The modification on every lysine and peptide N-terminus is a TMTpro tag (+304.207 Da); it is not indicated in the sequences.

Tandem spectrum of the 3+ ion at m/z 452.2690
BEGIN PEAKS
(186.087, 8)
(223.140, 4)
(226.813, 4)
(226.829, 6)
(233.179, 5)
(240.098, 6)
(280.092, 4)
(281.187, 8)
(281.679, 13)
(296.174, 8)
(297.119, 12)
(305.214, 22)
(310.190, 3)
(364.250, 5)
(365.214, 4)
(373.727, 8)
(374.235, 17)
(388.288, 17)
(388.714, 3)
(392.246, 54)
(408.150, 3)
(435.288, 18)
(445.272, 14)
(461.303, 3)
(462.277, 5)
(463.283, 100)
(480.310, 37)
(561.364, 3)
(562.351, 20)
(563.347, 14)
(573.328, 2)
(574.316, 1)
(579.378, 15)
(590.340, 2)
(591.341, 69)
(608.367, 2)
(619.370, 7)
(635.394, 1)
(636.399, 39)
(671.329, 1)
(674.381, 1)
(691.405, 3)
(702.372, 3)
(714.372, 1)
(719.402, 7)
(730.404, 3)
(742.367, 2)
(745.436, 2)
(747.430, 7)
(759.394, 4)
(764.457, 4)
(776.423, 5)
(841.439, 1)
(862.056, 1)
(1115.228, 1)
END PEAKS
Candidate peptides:
1) SAQQGQK (prob. 0.99)
Elemental formula: C45[13C]14H101N13[15N]4O18
Share of listed intensity explained: 72%
Bond coverage: 5 of 6
Precursor neutral mass: 1353.785 Da
Peaks accounted for:
| m/z | ion |
|---|---|
| 463.283 | b2 |
| 591.341 | b3 |
| 392.246 | b1 |
| 636.399 | y3 |
| 305.214 | intact tag |
| 562.351 | y2-NH3 |
| 435.288 | a2 |
| 579.378 | y2 |
| 445.272 | b2-H2O |
| 563.347 | a3 |
| 281.679 | y2-NH3++ |
| 186.087 | internal QG |
| 619.370 | y3-NH3 |
| 747.430 | y4-NH3 |
| 719.402 | b4 |
| 364.250 | a1 |
| 776.423 | b5 |
| 764.457 | y4 |
| 759.394 | b5-NH3 |
| 310.190 | y3-NH3++ |
| 561.364 | y2-H2O |
| 702.372 | b4-NH3 |
| 691.405 | a4 |
| 573.328 | b3-H2O |
| 574.316 | b3-NH3 |

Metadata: Peptides were produced with trypsin as the protease. Run on Orbitrap Fusion Lumos.